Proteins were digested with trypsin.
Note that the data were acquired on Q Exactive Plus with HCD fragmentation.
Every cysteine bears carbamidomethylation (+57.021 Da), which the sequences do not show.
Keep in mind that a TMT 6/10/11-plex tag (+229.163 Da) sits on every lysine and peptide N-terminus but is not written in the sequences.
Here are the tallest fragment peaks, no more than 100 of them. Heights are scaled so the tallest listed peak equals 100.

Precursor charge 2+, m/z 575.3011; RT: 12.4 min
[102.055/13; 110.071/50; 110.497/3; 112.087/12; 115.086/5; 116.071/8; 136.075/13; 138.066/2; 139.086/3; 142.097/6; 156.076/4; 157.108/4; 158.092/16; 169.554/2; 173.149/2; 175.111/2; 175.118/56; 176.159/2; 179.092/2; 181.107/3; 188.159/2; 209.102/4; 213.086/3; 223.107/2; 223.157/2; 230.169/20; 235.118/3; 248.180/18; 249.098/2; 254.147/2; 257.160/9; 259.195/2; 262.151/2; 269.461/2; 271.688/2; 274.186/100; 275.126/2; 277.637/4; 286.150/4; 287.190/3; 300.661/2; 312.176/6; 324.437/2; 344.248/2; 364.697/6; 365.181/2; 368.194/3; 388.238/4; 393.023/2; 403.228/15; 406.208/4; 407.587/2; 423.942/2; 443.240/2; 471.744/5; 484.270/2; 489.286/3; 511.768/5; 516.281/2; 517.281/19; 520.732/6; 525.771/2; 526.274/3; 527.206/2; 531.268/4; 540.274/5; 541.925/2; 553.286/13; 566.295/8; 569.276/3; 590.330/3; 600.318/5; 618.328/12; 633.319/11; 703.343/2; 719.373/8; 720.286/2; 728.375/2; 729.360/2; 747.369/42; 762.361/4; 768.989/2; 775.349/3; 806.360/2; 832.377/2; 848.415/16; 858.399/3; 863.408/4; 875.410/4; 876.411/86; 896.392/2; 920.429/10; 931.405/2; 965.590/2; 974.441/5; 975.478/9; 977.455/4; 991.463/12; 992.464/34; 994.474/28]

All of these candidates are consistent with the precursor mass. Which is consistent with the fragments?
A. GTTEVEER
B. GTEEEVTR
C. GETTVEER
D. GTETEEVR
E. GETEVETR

Answer: D (GTETEEVR). Matches (b and y ions) = 8 for A, 8 for B, 7 for C, 13 for D and 6 for E.

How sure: 99%
What each peak is:
y2	274.186
b6	876.411
y1	175.118
b5	747.369
cleaved tag	230.169
b3	517.281
y1-NH3	158.092
a6	848.415
y3	403.228
imm(E)	102.055
b4	618.328
imm(R-NH3)	112.087
y5	633.319
y2-NH3	257.160
b7	975.478
a5	719.373
p-H2O(2+)	566.295
b4-H2O	600.318
y6	762.361
y7	863.408
y1-H2O	157.108
b2	388.238
a3	489.286
b1	287.190
a4	590.330
b6-H2O	858.399
b5-H2O	729.360
a1	259.195